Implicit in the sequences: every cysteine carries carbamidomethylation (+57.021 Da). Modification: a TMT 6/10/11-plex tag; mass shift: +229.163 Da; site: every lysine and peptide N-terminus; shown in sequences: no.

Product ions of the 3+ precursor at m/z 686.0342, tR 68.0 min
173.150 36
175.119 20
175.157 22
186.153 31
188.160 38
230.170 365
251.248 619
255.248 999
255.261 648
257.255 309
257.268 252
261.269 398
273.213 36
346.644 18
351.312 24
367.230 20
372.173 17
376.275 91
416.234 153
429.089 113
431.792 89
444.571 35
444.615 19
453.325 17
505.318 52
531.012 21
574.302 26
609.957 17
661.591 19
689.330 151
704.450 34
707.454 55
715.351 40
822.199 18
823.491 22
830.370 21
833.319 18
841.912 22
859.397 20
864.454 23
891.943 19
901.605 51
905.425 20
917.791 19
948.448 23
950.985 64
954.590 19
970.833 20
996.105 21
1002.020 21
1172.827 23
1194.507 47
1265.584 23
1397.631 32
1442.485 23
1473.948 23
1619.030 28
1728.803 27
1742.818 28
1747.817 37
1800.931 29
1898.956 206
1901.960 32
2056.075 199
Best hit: ADTGDATAM[+15.9949]DKEK
Assignment confidence: high
Modifications: oxidation on M9
Precursor mass error: +2.2 ppm
Bonds covered: 6 of 12
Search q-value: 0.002
Observed mass: 2055.081 Da
Order not fixed by the main ion series: A1-D2, T3-G4, A6-D10
Labelled peaks: 230.170 -> intact tag | 2056.075 -> precursor | 416.234 -> b2 | 689.330 -> b5 | 376.275 -> y1 | 431.792 -> y3 2+ | 505.318 -> y2 | 1194.507 -> b10 | 273.213 -> a1 | 574.302 -> b4

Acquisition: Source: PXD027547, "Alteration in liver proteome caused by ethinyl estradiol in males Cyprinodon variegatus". Organism of origin: Cyprinodon variegatus. Sample details: run type: fraction series; material: liver; sex: male; TMT mix: 5 ethinyl estradiol 100 ng/L pools and 5 solvent control (DMSO) pools; time: 7 days exposure. Digestion enzyme: trypsin. The mass spectrometer was LTQ Orbitrap Elite.